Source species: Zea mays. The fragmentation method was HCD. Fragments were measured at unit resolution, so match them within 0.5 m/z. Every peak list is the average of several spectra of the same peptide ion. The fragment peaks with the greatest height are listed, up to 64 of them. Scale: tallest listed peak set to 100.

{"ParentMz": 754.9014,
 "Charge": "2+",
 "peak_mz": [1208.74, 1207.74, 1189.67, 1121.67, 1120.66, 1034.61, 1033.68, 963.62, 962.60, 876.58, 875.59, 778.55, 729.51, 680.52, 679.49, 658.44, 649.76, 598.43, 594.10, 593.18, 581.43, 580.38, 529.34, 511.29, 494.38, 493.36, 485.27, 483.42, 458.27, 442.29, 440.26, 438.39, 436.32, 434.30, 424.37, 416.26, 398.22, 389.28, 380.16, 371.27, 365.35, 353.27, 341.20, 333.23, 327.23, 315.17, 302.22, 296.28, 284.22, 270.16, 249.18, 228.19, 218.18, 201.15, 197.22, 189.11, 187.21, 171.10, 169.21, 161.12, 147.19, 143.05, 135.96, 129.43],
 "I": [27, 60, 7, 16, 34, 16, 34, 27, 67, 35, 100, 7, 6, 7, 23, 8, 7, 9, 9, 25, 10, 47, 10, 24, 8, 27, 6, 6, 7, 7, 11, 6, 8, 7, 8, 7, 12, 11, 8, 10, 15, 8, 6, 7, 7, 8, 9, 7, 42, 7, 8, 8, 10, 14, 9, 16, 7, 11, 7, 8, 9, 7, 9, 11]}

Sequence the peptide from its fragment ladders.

The precursor is at m/z 754.9014, its charge is 2+, and its neutral mass is 1507.788 Da.

The y series is read from the C-terminus and starts from water plus a proton (19.018):
y1 147.19: +128.17 = K/Q
y2 218.18: +70.99 = A
y3 365.35: +147.17 = F
y4 436.32: +70.97 = A
y5 493.36: +57.04 = G
y6 580.38: +87.02 = S
y7 679.49: +99.11 = V
y8 778.55: +99.06 = V
y9 875.59: +97.04 = P
y10 962.60: +87.01 = S
y11 1033.68: +71.08 = A
y12 1120.66: +86.98 = S
y13 1207.74: +87.08 = S
End of the y ladder to MH+: 301.06 = a gap that could be D + W

b series, N-terminal end first, starting from the mass of a proton (1.007):
b2 189.11: +188.10 = a gap that could be G + M, or S + T
b3 302.22: +113.11 = L/I
b4 389.28: +87.06 = S

That gives {188.10}LSSASPVVSGAFA(K/Q); these steps do not settle the rest. Each L may be isoleucine.

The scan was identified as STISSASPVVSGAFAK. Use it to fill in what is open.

188.10 = ST (calculated 188.080)
Whole peptide: calculated 1507.788 Da, measured 1507.788.

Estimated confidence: confident, 99%
What each peak is:
ion	m/z
y1	147.19
a2	161.12
b2-H2O	171.10
b2	189.11
y2-NH3	201.15
y2	218.18
b3-H2O	284.22
b3	302.22
y3	365.35
b4-H2O	371.27
b4	389.28
y4	436.32
y9++	438.39
b5-H2O	458.27
y5	493.36
y5 isotope	494.38
b6-H2O	529.34
y6	580.38
y6 isotope	581.43
y7	679.49
y7 isotope	680.52
y8	778.55
y9	875.59
y9 isotope	876.58
y10	962.60
y10 isotope	963.62
y11	1033.68
y11 isotope	1034.61
y12	1120.66
y12 isotope	1121.67
y13-H2O	1189.67
y13	1207.74
y13 isotope	1208.74